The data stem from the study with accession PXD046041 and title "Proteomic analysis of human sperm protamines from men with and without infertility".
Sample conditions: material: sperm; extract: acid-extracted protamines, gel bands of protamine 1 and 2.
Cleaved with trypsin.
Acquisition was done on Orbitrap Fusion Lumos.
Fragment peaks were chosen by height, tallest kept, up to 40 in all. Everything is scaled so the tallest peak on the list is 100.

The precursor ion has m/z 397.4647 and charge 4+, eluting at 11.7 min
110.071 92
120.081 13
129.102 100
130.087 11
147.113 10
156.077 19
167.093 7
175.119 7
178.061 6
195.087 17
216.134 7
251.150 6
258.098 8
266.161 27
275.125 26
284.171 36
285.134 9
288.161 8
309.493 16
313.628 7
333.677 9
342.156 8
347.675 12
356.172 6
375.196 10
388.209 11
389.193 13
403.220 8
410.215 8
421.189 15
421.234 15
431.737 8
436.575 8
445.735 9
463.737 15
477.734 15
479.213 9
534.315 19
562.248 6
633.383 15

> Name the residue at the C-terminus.
K, lysine.

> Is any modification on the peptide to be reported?
Yes. To be listed: oxidation on M7.

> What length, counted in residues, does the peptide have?
The peptide has 13 residues.

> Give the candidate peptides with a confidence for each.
{"SKGHFHM[+15.9949]IVIHHK": "99%"}

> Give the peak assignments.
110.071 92 imm(H)
120.081 13 imm(F)
129.102 100 y1-H2O
130.087 11 y1-NH3
147.113 10 y1
156.077 19 unknown
167.093 7 GH-CO internal
175.119 7 unknown
178.061 6 unknown
195.087 17 GH internal
216.134 7 b2
251.150 6 IH internal
258.098 8 unknown
266.161 27 y2-H2O
275.125 26 HH internal
284.171 36 y2
285.134 9 HF internal
288.161 8 unknown
309.493 16 unknown
313.628 7 unknown
333.677 9 unknown
342.156 8 GHF internal
347.675 12 b6(2+)
356.172 6 unknown
375.196 10 unknown
388.209 11 IHH internal
389.193 13 unknown
403.220 8 y3-H2O
410.215 8 b4
421.189 15 b7(2+)
421.234 15 y3
431.737 8 unknown
436.575 8 unknown
445.735 9 unknown
463.737 15 unknown
477.734 15 b8(2+)
479.213 9 GHFH internal
534.315 19 y4
562.248 6 unknown
633.383 15 y5

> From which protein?
Semenogelin-2 (SEMG2, Q02383), residues 119 to 131.